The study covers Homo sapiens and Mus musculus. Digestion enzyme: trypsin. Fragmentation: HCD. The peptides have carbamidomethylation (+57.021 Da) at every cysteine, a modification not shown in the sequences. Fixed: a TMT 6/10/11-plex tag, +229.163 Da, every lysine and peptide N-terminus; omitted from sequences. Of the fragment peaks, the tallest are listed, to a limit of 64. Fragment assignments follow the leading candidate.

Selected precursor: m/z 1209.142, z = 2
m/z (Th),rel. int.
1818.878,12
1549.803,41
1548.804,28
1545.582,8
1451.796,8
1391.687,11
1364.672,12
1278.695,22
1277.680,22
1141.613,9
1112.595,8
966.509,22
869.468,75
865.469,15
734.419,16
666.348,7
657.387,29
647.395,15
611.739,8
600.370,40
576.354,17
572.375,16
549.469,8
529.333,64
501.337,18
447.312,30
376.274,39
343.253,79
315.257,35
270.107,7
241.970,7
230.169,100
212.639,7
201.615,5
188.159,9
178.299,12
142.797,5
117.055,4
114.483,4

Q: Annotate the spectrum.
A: 230.169 tag ion | 270.107 int(GPD) | 315.257 a1 | 343.253 b1 | 376.274 y1 | 447.312 y2 | 501.337 a2 | 529.333 b2 | 572.375 a3 | 576.354 y3 | 600.370 b3 | 647.395 y4 | 657.387 b4 | 734.419 y5 | 865.469 y6 | 869.468 b6 | 966.509 b7 | 1277.680 y10 | 1451.796 b12 | 1548.804 y13 | 1549.803 y13 iso1

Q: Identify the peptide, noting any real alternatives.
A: LWAGPDPSSPTLTMSAEAK
Probability correct: 0.99

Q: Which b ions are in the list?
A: b1, b2, b3, b4, b6, b7 and b12.

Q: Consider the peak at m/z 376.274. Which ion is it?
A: m/z 376.274 is identified as y1, representing the last residue (K), charge 1+.